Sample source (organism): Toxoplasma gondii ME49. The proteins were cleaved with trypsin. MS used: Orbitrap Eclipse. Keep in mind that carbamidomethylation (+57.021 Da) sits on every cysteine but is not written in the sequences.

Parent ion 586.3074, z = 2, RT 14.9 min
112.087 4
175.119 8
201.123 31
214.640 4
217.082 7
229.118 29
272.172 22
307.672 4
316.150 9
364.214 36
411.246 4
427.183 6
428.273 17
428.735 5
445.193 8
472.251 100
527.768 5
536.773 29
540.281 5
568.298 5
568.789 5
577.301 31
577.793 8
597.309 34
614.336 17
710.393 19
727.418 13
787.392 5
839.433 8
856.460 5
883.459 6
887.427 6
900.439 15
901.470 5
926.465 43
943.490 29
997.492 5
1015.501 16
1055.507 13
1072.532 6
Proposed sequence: VESELGERPR (prob. 0.99)
Modifications: none | Monoisotopic mass: 1170.5993 Da | Precursor mass error: +0.8 ppm | Matched intensity: 91% | Bond coverage: 8 of 9 | Observed mass: 1170.600 Da | Order taken from the database: G6-E7
Interpreted peaks:
m/z 112.087: imm R-NH3
m/z 175.119: y1
m/z 201.123: a2
m/z 217.082: internal-ES
m/z 229.118: b2
m/z 272.172: y2
m/z 307.672: y5²⁺
m/z 316.150: b3
m/z 364.214: y6²⁺
m/z 411.246: y3-NH3
m/z 427.183: b4-H2O
m/z 428.273: y3
m/z 428.735: y7²⁺
m/z 445.193: b4
m/z 472.251: y8²⁺
m/z 527.768: y9-H2O²⁺
m/z 536.773: y9²⁺
m/z 577.301: prec-H2O²⁺
m/z 577.793: prec-NH3²⁺
m/z 597.309: y5-NH3
m/z 614.336: y5
m/z 710.393: y6-NH3
m/z 727.418: y6
m/z 839.433: y7-NH3
m/z 856.460: y7
m/z 900.439: b8
m/z 926.465: y8-NH3
m/z 943.490: y8
m/z 997.492: b9
m/z 1055.507: y9-NH3
m/z 1072.532: y9